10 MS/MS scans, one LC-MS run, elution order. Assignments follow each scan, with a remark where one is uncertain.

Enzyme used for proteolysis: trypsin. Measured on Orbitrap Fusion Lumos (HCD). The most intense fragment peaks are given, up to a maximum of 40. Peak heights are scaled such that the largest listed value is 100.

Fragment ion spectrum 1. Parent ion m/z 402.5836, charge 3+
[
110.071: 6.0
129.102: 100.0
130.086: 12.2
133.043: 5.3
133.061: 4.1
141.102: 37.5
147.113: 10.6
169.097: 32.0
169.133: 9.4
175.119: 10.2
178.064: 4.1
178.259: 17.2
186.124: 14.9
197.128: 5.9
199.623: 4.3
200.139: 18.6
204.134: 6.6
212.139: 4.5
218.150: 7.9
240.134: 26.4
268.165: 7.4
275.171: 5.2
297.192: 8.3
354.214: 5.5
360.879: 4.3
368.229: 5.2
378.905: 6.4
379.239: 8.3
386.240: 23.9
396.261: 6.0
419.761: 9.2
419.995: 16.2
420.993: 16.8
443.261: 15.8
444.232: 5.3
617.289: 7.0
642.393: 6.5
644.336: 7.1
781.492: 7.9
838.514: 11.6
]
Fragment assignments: y1-H2O = 129.10 | a2 = 141.10 | b2 = 169.10 | b3 = 240.13 | y4 = 386.24 | y2-H2O = 200.14 | y1-NH3 = 130.09 | y8 = 838.51 | y1 = 147.11 | y8 2+ = 419.76 | y11 3+ isotope = 379.24 | internal PAK = 297.19 | y2 = 218.15 | internal PVA = 268.17 | y6 = 642.39 | y11 3+ = 378.91 | internal AKPV = 396.26 | internal AK(cam)P = 354.21 | b4 = 368.23 | a3 = 212.14
Candidate: APAKPVAK(cam)PAAK
Est. probability: 55%
Also possible: PAAKPAAKPVAGK, 15%; other, 30%
Another sequence also explains some of the peaks.
Neutral mass: 1204.729 Da

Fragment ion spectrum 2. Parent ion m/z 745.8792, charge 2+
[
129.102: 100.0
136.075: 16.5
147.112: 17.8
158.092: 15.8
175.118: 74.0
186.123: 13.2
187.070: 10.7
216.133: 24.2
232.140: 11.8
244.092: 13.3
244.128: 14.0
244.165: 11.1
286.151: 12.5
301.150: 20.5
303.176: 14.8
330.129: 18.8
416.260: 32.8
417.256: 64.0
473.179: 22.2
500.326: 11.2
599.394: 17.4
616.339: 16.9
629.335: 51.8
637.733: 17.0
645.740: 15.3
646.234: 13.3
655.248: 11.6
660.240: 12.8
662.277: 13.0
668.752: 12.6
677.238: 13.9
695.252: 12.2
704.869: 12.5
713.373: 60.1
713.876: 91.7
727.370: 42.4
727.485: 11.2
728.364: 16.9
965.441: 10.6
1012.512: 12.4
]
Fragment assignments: parent-CH4SO 2+ isotope = 713.88 | y1 = 175.12 | y4 = 417.26 | parent-CH4SO 2+ = 713.37 | y6 = 629.34 | b3 = 301.15 | y1-NH3 = 158.09 | b2 = 186.12 | y10-CH4SO = 1012.51 | y2 = 232.14
Candidate: KGDLSNM(ox)VPDGKGR as its M+1 isotope
Est. probability: 65%
Also possible: other, 35%
Neutral mass: 1489.744 Da (M+1 peak)

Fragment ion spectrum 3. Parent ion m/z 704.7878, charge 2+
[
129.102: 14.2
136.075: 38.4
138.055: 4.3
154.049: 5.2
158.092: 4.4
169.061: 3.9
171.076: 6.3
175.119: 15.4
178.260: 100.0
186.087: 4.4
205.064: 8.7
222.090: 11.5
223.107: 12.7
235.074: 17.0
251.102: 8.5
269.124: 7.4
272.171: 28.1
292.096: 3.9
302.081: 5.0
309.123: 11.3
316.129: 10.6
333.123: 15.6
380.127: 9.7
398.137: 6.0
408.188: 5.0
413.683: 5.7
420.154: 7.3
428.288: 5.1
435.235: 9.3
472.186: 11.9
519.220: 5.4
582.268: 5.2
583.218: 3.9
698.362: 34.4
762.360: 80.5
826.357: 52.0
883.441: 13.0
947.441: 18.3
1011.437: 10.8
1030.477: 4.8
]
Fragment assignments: y6 = 826.36 | Y immonium = 136.08 | y2 = 272.17 | internal M(ox)GQ = 333.12 | y1 = 175.12 | a2 = 223.11 | y8 = 1011.44 | b3-H2O = 380.13 | y3 = 435.24 | b2 = 251.10 | internal SM(ox)GQ = 420.15 | b3 = 398.14 | y6 2+ = 413.68 | b5-CH4SO = 519.22 | y1-NH3 = 158.09 | b5 = 583.22 | internal SM(ox)G = 292.10
Candidate: YSM(ox)GQPM(diox)MYPR
Est. probability: 50%
Also possible: YSM(ox)GQPMM(diox)YPR, 40%
These differ only in where the modification sits.
Neutral mass: 1407.561 Da

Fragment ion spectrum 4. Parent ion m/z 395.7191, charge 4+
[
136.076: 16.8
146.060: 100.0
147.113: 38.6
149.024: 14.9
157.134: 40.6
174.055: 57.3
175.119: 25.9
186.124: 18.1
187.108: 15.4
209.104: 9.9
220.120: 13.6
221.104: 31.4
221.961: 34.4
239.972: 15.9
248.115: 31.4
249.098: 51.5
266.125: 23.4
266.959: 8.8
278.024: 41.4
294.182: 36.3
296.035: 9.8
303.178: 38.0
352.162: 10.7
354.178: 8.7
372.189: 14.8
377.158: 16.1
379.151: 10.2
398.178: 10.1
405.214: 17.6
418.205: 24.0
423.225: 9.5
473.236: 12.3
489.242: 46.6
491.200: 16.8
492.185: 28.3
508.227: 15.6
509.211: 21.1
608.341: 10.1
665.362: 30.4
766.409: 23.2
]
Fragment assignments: y5 = 489.24 | a2 = 157.13 | y3 = 303.18 | y1 = 175.12 | y4 = 418.21 | y8 2+ = 423.23
Candidate: ALDVHAKDLKAN(deam)GAR
Est. probability: 90%
Modifications: deamidation on N12
Chemical formula: C67H114N22O22
Matched intensity: 18%
Neutral mass: 1578.847 Da

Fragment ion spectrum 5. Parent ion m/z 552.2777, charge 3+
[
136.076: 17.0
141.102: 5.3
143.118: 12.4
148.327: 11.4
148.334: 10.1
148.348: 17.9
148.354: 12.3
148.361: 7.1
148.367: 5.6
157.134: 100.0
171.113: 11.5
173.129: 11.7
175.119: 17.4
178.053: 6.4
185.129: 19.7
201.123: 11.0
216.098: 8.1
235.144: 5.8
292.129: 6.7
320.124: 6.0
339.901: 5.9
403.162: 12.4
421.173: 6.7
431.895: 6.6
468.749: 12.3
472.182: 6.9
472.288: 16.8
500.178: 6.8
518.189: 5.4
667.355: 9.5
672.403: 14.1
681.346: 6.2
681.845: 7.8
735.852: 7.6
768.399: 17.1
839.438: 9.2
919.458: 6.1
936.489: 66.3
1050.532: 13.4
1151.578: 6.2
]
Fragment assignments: a2 = 157.13 | y8 = 936.49 | b2 = 185.13 | y1 = 175.12 | y6 = 768.40 | Y immonium = 136.08 | y9 = 1050.53 | y8 2+ = 468.75 | y5 = 667.36 | y7 = 839.44 | internal TN = 216.10 | y13 2+ = 735.85 | internal N(deam)GFT = 421.17 | y10 = 1151.58 | y8-NH3 = 919.46 | internal N(deam)GF = 320.12
Candidate: ALN(deam)GFTNPATNSYKR
Est. probability: 90%
Modifications: deamidation on N3
Chemical formula: C72H111N21O24
Matched intensity: 59%
Neutral mass: 1653.811 Da

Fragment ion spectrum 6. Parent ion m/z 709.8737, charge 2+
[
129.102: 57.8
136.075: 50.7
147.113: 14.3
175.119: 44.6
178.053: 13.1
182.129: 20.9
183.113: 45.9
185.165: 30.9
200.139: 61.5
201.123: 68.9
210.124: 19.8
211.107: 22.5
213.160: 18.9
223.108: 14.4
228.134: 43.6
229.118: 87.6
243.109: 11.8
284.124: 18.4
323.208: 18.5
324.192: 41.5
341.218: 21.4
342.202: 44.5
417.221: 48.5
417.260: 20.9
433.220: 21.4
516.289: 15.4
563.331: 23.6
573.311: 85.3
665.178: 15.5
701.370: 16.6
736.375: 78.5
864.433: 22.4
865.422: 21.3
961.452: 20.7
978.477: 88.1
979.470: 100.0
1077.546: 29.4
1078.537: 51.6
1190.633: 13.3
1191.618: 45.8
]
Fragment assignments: y6 = 573.31 | y7 = 736.38 | a2 = 200.14 | y10 = 1078.54 | Y immonium = 136.08 | y4 = 417.22 | y11 = 1191.62 | y1 = 175.12 | b2 = 228.13 | b3-NH3 = 324.19 | internal VL-CO = 185.17 | b2-NH3 = 211.11 | y8 = 864.43 | b3 = 341.22 | b2-H2O = 210.12 | internal VL = 213.16 | b3-H2O = 323.21 | y5 = 516.29 | internal GAN = 243.11
Candidate: QVLVN(deam)QYGVGANR
Est. probability: 70%
Also possible: Q(deam)VLVNQYGVGANR, 10%; QVLVNQ(deam)YGVGANR, 10%
These differ only in where the modification sits.
Neutral mass: 1417.733 Da

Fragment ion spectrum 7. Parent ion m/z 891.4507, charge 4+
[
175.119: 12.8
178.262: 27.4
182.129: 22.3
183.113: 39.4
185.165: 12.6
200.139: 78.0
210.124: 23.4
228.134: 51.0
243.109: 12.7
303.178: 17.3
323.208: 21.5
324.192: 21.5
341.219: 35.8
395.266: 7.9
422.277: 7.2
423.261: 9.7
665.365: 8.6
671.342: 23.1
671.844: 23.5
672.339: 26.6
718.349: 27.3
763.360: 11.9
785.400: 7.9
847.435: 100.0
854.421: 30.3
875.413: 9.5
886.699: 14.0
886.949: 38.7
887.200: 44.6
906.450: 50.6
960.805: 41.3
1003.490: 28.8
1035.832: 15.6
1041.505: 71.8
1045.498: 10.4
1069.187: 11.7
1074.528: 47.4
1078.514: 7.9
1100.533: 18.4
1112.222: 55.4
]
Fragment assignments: a2 = 200.14 | y30 3+ = 1041.51 | y32 3+ = 1112.22 | b2 = 228.13 | y27 3+ = 906.45 | y31 3+ = 1074.53 | parent-NH3 4+ isotope = 887.20 | y28 3+ = 960.81 | parent-NH3 4+ = 886.95 | b3 = 341.22 | y25 3+ = 854.42 | y10 = 1003.49 | y7 = 718.35 | y13 2+ = 672.34 | b2-H2O = 210.12 | b3-NH3 = 324.19 | b3-H2O = 323.21 | y11 = 1100.53 | y3 = 303.18 | parent-H2O 4+ = 886.70 | y1 = 175.12 | internal NQ = 243.11 | b4-NH3 = 423.26 | y17 2+ = 875.41 | b6-NH3 = 665.37 | b4-H2O = 422.28
Candidate: QVLVNQYGVGANRVQSVGYGESRPVADNATEAGR as its M+1 isotope
Est. probability: 90%
Modifications: none
Chemical formula: C150H241N49O52
Matched intensity: 71%
Neutral mass: 3561.774 Da (M+1 peak)

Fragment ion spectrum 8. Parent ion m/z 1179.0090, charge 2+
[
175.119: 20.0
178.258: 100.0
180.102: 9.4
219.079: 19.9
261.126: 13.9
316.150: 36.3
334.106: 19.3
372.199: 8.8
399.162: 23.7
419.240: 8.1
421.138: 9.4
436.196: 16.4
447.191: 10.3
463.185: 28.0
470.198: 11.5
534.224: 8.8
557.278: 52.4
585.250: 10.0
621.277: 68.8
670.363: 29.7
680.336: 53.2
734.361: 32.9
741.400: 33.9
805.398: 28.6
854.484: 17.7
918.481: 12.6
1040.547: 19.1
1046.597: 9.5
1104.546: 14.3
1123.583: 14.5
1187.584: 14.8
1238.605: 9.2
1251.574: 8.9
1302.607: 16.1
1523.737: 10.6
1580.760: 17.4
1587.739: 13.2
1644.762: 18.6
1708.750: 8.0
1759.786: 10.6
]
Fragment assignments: y5 = 621.28 | y5-CH4SO = 557.28 | b3 = 316.15 | y7-CH4SO = 741.40 | y6 = 734.36 | y6-CH4SO = 670.36 | y7 = 805.40 | internal M(diox)GEL = 463.19 | y1 = 175.12 | y10-CH4SO = 1040.55 | y8-CH4SO = 854.48 | y3 = 436.20 | y10 = 1104.55 | y8 = 918.48 | b4 = 447.19 | y3-CH4SO = 372.20
Candidate: SDIMADGPSTDM(diox)GELALGQNM(ox)R
Est. probability: 40%
Also possible: other, 60%
Neutral mass: 2356.003 Da

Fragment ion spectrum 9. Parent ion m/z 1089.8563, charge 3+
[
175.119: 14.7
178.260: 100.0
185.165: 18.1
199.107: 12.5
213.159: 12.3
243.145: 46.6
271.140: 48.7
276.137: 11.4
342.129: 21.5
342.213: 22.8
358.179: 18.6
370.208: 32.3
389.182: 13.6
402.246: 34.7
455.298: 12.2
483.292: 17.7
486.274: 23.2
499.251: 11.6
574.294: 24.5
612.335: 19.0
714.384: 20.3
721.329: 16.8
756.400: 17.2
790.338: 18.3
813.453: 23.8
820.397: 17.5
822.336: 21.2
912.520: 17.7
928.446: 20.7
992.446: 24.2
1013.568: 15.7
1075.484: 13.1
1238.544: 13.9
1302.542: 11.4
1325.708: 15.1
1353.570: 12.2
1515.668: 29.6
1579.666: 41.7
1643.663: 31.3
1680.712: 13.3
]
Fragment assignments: b4 = 271.14 | a4 = 243.15 | y3 = 402.25 | b5 = 370.21 | y14 = 1643.66 | y5 = 574.29 | internal PIM(ox)K = 486.27 | a5 = 342.21 | internal PED = 342.13 | y14 2+ = 822.34 | internal PIM(ox)KVE = 714.38 | b7 = 612.34 | internal PIM(ox) = 358.18 | b6 = 483.29 | b13 = 1325.71 | y1 = 175.12 | a6 = 455.30 | y11 = 1302.54
Candidate: GGGVVLEPIM(ox)KVEVVTPEDYMGDVM(diox)GDLNR
Est. probability: 15%
Also possible: GGGVVLEPIM(ox)KVEVVTPEDYM(diox)GDVMGDLNR, 15%; GGGVVLEPIMKVEVVTPEDYM(diox)GDVM(ox)GDLNR, 10%; other, 60%
These differ only in where the modification sits.
Neutral mass: 3266.547 Da

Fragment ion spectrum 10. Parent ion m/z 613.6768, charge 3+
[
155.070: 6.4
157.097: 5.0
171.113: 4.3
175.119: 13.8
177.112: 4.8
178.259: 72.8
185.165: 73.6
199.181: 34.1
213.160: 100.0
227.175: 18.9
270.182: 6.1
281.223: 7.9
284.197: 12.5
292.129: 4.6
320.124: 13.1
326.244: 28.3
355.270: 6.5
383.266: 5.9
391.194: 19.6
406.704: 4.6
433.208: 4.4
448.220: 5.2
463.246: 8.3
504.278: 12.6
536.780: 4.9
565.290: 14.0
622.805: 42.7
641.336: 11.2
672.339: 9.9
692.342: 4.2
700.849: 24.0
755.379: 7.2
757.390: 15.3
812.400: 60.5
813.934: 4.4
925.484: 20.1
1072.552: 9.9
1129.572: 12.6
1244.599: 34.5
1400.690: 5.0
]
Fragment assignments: b2 = 213.16 | a2 = 185.17 | y7 = 812.40 | y11 2+ = 622.81 | y11 = 1244.60 | internal LI-CO = 199.18 | b3 = 326.24 | y13 2+ = 700.85 | y8 = 925.48 | y3 = 391.19 | internal LI = 227.18 | y14 2+ = 757.39 | y10 2+ = 565.29 | y1 = 175.12 | internal N(deam)GF = 320.12 | y4 = 504.28 | y10 = 1129.57 | internal ILG = 284.20 | y5 = 641.34 | y9 = 1072.55 | y12 2+ = 672.34 | y8 2+ = 463.25 | y6 = 755.38 | internal LGV = 270.18 | internal ILGV = 383.27 | internal GV = 157.10 | y13 = 1400.69 | y9 2+ = 536.78 | y7 2+ = 406.70 | internal N(deam)GFI = 433.21 | y15 2+ = 813.93 | internal LG = 171.11 | y13-NH3 2+ = 692.34
Candidate: VLILGVN(deam)GFIGNHLSER
Est. probability: 99%
Modifications: deamidation on N7
Chemical formula: C83H135N23O24
Matched intensity: 86%
Neutral mass: 1838.009 Da